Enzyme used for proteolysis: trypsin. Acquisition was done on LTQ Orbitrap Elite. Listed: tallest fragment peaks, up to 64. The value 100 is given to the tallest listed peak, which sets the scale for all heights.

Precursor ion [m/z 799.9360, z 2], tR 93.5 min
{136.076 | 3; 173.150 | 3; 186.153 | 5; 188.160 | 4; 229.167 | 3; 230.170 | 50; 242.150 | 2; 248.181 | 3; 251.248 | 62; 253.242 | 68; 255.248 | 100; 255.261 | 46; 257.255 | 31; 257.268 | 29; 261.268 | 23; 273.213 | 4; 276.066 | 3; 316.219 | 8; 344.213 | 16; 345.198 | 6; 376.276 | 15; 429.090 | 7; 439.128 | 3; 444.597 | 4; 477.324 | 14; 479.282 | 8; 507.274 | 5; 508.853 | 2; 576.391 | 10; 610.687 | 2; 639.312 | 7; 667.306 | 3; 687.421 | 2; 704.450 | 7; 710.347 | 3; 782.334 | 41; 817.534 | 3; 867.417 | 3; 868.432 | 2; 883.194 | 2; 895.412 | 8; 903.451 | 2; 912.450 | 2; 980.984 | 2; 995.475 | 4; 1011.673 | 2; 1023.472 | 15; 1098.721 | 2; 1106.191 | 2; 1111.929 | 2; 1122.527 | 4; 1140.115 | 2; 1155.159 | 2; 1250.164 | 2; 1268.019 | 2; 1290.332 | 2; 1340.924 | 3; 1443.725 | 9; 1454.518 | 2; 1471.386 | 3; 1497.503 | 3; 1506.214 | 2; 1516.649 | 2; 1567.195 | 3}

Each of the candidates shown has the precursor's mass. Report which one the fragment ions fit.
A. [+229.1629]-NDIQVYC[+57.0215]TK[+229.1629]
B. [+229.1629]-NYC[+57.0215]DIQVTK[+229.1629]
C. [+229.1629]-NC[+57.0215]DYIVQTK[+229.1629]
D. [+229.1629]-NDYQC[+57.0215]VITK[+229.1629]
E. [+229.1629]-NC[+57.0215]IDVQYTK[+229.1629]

Candidate B, [+229.1629]-NYC[+57.0215]DIQVTK[+229.1629]. b and y ions with a match: 4 for A, 11 for B, 8 for C, 4 for D and 4 for E.

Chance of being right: 99%
Fragment annotation: 376.276 = y1, 477.324 = y2, 576.391 = y3, 704.450 = y4, 817.534 = y5, 344.213 = b1, 507.274 = b2, 667.306 = b3, 782.334 = b4, 895.412 = b5, 1023.472 = b6, 687.421 = y4-NH3, 316.219 = a1, 479.282 = a2, 639.312 = a3, 867.417 = a5, 995.475 = a6, 439.128 = internal YC[+57.0215]D, 136.076 = imm(Y), 230.170 = cleaved tag